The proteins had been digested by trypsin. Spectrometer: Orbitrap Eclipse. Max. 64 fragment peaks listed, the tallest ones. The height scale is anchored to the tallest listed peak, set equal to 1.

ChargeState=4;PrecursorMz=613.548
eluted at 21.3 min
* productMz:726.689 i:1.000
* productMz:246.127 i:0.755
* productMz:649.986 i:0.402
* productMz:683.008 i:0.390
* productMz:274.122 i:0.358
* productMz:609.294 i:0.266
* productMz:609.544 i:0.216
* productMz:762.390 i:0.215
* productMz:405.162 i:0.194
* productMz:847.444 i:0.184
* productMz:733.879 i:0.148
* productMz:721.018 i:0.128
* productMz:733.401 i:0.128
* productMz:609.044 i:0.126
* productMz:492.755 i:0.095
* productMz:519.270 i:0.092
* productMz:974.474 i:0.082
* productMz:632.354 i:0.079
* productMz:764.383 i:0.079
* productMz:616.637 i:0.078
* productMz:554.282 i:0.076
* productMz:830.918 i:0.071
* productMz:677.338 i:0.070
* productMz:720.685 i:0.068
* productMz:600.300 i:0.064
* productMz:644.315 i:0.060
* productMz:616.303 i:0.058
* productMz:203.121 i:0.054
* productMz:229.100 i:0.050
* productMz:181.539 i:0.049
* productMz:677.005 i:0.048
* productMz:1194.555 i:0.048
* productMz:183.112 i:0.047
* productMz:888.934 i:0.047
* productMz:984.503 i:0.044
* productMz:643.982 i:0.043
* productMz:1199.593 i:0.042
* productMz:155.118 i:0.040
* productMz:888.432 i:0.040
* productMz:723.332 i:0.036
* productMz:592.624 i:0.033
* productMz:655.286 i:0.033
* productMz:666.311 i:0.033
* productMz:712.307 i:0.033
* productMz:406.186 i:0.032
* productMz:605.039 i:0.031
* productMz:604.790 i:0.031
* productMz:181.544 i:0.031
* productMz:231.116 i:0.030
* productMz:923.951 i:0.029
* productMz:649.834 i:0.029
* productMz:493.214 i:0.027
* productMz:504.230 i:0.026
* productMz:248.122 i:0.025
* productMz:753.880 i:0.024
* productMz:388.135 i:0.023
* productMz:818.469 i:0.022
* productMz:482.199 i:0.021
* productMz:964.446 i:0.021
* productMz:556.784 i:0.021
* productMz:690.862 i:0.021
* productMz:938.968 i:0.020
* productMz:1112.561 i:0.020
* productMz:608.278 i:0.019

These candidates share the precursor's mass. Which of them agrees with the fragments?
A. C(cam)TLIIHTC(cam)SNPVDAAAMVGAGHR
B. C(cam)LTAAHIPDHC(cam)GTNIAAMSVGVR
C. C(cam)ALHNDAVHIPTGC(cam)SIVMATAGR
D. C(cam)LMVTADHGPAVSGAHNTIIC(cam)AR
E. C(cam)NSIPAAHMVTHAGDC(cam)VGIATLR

D, sequence C(cam)LMVTADHGPAVSGAHNTIIC(cam)AR. Matches (b and y ions) = 1 for A, 3 for B, 2 for C, 29 for D and 1 for E.

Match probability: 99%
Peak annotations: 726.689 [y21+++] | 246.127 [a2] | 649.986 [y19+++] | 683.008 [y20+++] | 274.122 [b2] | 609.294 [parent-NH3++++] | 609.544 [parent-NH3++++ 13C] | 762.390 [y15++] | 405.162 [b3] | 847.444 [y7] | 733.879 [y14++] | 733.401 [y6] | 609.044 [parent-H2O++++] | 492.755 [y8++] | 519.270 [y4] | 974.474 [y19++] | 632.354 [y5] | 764.383 [y22+++] | 616.637 [y18+++ 13C] | 554.282 [y16+++] | 830.918 [y16++] | 600.300 [y11++] | 616.303 [y18+++] | 203.121 [internal MV-CO] | 888.934 [y17++ 13C] | 984.503 [y8] | 1199.593 [y11] | 888.432 [y17++] | 592.624 [y17+++] | 406.186 [y3] | 231.116 [internal MV] | 923.951 [y18++] | 649.834 [y12++] | 493.214 [b9++] | 504.230 [b4] | 753.880 [y15-NH3++] | 556.784 [y10++] | 1112.561 [y10]